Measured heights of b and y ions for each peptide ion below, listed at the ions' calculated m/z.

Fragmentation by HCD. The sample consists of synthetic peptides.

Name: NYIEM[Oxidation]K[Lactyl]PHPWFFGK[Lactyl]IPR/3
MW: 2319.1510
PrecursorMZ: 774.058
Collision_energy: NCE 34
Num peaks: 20
175.119 80 y1
272.172 110 y2
278.114 225 b2
385.256 44 y3
391.198 109 b3
585.372 16 y4
610.335 85 y9++
642.393 86 y5
678.864 49 y10++
727.391 114 y11++
789.462 128 y6
827.449 60 y12++
900.966 79 y13++
936.530 166 y7
965.488 136 y14++
1022.030 136 y15++
1122.609 80 y8
1219.662 999 y9
1356.721 77 y10
1453.774 296 y11

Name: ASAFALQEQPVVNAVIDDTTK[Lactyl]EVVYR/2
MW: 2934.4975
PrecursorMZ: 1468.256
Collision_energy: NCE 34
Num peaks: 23
175.119 411 y1
230.114 187 b3
338.182 610 y2
377.182 647 b4
437.251 459 y3
448.219 575 b5
536.319 339 y4
561.303 539 b6
665.362 254 y5
689.362 154 b7
818.404 429 b8
865.478 179 y6
946.463 198 b9
966.525 226 y7
1067.573 999 y8
1182.600 833 y9
1297.627 754 y10
1410.711 696 y11
1509.780 461 y12
1580.817 278 y13
1694.859 622 y14
1793.928 442 y15
1990.049 958 y17

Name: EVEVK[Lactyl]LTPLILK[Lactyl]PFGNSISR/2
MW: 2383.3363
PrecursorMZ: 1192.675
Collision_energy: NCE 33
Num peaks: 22
175.119 82 y1
229.118 153 b2
262.151 34 y2
358.161 195 b3
375.235 22 y3
457.229 110 b4
462.267 22 y4
576.310 17 y5
633.331 37 y6
657.345 102 b5
770.429 40 b6
780.400 17 y7
871.477 39 b7
877.453 624 y8
1077.569 166 y9
1190.653 243 y10
1303.737 124 y11
1416.821 43 y12
1513.874 999 y13
1614.921 344 y14
1728.005 180 y15
1928.122 52 y16